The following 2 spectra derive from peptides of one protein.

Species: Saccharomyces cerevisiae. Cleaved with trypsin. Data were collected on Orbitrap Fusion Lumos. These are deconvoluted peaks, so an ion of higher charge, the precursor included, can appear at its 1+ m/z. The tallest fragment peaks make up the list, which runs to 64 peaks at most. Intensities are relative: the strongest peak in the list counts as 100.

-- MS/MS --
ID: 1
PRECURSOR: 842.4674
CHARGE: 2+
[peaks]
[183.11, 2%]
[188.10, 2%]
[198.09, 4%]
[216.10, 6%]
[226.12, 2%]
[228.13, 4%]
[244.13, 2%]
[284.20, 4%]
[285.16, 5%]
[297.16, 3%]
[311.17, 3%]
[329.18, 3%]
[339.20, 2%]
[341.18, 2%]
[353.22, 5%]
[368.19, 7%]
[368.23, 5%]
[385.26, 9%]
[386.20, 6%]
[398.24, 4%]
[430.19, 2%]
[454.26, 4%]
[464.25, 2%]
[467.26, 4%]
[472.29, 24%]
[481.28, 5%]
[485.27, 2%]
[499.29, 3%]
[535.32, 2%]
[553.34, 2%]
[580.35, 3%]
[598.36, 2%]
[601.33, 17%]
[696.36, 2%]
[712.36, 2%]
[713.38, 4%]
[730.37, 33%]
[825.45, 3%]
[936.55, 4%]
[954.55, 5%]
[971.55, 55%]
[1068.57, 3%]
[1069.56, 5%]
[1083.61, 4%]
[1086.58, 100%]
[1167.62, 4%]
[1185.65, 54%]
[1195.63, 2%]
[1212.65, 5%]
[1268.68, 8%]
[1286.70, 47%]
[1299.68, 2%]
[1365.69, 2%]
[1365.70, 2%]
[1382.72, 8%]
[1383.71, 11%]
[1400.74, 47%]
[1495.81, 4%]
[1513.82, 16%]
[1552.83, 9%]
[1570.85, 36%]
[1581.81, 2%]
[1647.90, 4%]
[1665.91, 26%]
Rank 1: IGLNTVDKLEESPLR 99%
Fragment annotation: 188.10 -> NT-CO internal; 198.09 -> NT-H2O internal; 216.10 -> NT internal; 228.13 -> LN internal; 244.13 -> DK internal; 284.20 -> b3+; 285.16 -> GLN internal; 311.17 -> LNT-H2O internal; 329.18 -> LNT internal; 368.23 -> y3-NH3+; 385.26 -> y3+; 386.20 -> GLNT internal; 398.24 -> b4+; 430.19 -> NTVD internal; 472.29 -> y4+; 481.28 -> b5-H2O+; 499.29 -> b5+; 580.35 -> b6-H2O+; 598.36 -> b6+; 601.33 -> y5+; 696.36 -> b7-NH3+; 712.36 -> y6-H2O+; 713.38 -> b7+; 730.37 -> y6+; 825.45 -> y7-H2O+; 936.55 -> b9-H2O+; 971.55 -> y8+; 1068.57 -> y9-H2O+; 1069.56 -> y9-NH3+; 1083.61 -> b10+; 1086.58 -> y9+; 1185.65 -> y10+; 1195.63 -> b11-NH3+; 1212.65 -> b11+; 1268.68 -> y11-H2O+; 1286.70 -> y11+; 1299.68 -> b12+; 1382.72 -> y12-H2O+; 1383.71 -> y12-NH3+; 1400.74 -> y12+; 1495.81 -> y13-H2O+; 1513.82 -> y13+; 1552.83 -> y14-H2O+; 1570.85 -> y14+

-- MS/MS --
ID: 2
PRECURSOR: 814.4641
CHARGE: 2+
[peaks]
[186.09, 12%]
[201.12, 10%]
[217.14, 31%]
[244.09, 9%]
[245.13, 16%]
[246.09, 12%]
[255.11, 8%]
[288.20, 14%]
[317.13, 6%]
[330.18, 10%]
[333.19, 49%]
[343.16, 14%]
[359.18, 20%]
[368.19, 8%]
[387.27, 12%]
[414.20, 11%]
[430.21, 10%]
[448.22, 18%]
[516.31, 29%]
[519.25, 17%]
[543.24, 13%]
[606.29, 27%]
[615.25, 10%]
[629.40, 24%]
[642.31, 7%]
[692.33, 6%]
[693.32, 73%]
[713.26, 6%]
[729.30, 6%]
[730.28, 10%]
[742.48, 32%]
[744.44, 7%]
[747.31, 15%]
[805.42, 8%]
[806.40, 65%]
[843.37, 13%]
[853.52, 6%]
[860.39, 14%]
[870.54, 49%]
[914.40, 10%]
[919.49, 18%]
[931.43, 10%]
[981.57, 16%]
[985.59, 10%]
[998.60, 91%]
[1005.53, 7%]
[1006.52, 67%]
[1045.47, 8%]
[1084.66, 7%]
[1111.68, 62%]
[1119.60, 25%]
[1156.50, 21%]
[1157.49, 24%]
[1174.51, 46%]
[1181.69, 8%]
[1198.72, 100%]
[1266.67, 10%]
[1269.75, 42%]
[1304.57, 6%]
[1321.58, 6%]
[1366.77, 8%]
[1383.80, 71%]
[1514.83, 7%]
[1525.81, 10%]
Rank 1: IMNASLQQLIEVLR 99%
Fragment annotation: 186.09 -> NA internal; 201.12 -> SL internal; 217.14 -> a2+; 245.13 -> b2+; 246.09 -> MN internal; 288.20 -> y2+; 317.13 -> MNA internal; 359.18 -> b3+; 387.27 -> y3+; 430.21 -> b4+; 516.31 -> y4+; 629.40 -> y5+; 742.48 -> y6+; 853.52 -> y7-NH3+; 870.54 -> y7+; 981.57 -> y8-NH3+; 998.60 -> y8+; 1111.68 -> y9+; 1181.69 -> y10-NH3+; 1198.72 -> y10+; 1269.75 -> y11+; 1366.77 -> y12-NH3+; 1383.80 -> y12+; 1514.83 -> y13+

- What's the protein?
  Acetyl-CoA carboxylase (ACC1, Q00955).